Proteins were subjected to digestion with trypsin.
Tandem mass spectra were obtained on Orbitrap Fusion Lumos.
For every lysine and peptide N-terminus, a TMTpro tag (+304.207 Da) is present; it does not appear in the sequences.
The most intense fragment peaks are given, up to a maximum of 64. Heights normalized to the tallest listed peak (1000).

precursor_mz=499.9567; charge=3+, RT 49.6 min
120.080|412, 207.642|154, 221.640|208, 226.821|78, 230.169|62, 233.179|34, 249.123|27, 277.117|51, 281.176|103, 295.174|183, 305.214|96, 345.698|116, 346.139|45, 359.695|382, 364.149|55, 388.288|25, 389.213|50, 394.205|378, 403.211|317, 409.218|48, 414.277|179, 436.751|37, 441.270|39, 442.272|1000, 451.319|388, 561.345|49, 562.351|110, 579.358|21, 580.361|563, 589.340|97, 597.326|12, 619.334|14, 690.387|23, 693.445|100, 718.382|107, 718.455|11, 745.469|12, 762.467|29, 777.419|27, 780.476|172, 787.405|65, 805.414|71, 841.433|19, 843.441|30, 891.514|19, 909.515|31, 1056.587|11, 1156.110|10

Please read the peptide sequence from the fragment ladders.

In neutral form, the 3+ precursor at m/z 499.9567 has a mass of 1496.848 Da.

y series, C-terminal residue first, counted from water plus a proton (19.018):
y1 451.319: +432.301 = K(+304.21)
y2 580.361: +129.042 = E
y3 693.445: +113.084 = L/I
y4 780.476: +87.031 = S
y5 909.515: +129.039 = E
y6 1056.587: +147.072 = F
Last y ion to whole peptide (MH+): 441.27 = H with the terminal +304.21

b fragments, read from the N-terminus, starting with one proton (1.007):
b1 442.272: +441.265 = H with the terminal +304.21
b2 589.340: +147.068 = F
b3 718.382: +129.042 = E
b4 805.414: +87.032 = S
Whole peptide (MH+, less water) minus the last b ion: 674.43 = an unresolved gap

With a calculated mass of 1496.848 Da, HFESIEK is the matched peptide. The masses do not tell L from I, so that choice is not read from the ladders.

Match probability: 99%
Ion assignments: y1 +K (451.319) | y2 +E (580.361) | y3 +I (693.445) | y4 +S (780.476) | y5 +E (909.515) | y6 +F (1056.587) | b1 +H (442.272) | b1^2+ (221.640) | b2 +F (589.340) | b2^2+ (295.174) | b3 +E (718.382) | b3^2+ (359.695) | b4 +S (805.414) | b4^2+ (403.211) | y2-H2O (562.351) | y4-H2O (762.467) | y5-H2O (891.514) | b4-H2O (787.405) | b4-H2O^2+ (394.205) | a1 (414.277) | a2 (561.345) | a3 (690.387) | a4 (777.419) | internal-FE-CO (249.123) | internal-FE (277.117) | internal-FES-H2O (346.139) | internal-FES (364.149) | F immonium (120.080) | tag ion (305.214)